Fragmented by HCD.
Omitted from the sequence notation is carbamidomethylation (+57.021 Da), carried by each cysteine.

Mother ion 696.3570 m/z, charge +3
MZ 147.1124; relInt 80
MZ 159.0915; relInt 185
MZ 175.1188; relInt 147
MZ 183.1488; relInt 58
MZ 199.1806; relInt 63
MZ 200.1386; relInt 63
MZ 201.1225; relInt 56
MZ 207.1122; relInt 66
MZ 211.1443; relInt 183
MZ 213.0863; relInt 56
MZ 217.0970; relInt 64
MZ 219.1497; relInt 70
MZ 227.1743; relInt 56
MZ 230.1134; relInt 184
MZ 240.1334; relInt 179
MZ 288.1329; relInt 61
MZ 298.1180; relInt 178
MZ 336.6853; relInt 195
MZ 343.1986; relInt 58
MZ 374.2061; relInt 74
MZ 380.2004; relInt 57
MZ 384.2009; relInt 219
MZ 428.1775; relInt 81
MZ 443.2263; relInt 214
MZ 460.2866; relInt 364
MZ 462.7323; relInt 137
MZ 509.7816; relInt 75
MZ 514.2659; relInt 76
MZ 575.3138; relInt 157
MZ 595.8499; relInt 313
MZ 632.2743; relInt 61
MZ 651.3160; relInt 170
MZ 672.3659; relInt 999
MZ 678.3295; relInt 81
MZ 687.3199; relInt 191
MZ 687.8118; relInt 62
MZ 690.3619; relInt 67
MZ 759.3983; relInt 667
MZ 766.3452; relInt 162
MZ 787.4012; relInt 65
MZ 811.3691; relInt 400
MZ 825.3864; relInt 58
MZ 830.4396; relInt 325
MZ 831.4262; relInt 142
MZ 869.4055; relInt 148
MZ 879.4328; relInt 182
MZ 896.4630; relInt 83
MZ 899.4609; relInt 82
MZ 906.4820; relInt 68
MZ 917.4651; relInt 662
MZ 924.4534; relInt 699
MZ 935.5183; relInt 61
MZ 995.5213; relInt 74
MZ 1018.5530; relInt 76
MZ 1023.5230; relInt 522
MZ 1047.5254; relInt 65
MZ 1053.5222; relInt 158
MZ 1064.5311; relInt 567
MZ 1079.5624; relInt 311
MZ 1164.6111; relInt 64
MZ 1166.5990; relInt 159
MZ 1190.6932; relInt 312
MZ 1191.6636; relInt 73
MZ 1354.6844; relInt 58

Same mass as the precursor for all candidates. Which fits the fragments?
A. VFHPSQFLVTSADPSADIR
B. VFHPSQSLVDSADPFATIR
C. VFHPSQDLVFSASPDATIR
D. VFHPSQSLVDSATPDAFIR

Answer: C

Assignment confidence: near certain
Fragment ions: 175.1188: y1; 213.0863: internal PD; 219.1497: a2; 336.6853: y6++; 380.2004: y7++; 384.2009: b3; 428.1775: internal PSQD; 460.2866: y4; 462.7323: b8++; 575.3138: y5; 672.3659: y6; 678.3295: b6-H2O; 759.3983: y7; 811.3691: b7; 830.4396: y8; 896.4630: a8; 899.4609: y9-H2O; 917.4651: y9; 924.4534: b8; 995.5213: a9; 1023.5230: b9; 1064.5311: y10